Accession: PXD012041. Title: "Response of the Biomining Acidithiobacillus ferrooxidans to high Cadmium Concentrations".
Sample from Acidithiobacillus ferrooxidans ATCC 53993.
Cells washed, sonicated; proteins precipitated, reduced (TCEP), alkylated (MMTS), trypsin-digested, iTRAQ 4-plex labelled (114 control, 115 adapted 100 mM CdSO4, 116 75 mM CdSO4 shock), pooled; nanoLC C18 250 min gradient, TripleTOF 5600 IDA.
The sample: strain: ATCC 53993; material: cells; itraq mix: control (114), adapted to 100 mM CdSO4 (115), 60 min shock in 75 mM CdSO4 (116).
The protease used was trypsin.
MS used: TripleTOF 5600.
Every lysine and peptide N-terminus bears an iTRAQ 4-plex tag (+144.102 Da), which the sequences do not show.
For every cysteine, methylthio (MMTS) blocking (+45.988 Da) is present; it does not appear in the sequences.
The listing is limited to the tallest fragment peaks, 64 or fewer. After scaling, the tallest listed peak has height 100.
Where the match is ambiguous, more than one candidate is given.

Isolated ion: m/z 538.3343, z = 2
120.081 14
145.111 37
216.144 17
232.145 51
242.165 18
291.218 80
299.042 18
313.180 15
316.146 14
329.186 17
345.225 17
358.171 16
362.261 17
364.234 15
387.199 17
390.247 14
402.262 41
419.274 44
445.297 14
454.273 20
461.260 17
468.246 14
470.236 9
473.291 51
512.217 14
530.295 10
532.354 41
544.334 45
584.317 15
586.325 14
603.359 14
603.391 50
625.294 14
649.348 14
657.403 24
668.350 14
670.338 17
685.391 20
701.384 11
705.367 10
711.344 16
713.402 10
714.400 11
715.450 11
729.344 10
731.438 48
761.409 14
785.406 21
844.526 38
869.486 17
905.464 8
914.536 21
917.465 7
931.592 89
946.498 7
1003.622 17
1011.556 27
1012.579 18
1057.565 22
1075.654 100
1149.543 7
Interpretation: SLQALQK
Posterior probability: 0.99
Modified residues: only the fixed ones
Monoisotopic mass: 1074.6641 Da
Protein: Uncharacterized protein (DN052_15095, A0A2W1KBE9)
Protein positions: 36-42
Fragment matches: y1 = 291.218 | y2 = 419.274 | y3 = 532.354 | y4 = 603.391 | y6 = 844.526 | b1 = 232.145 | b2 = 345.225 | b3 = 473.291 | b5 = 657.403 | a3 = 445.297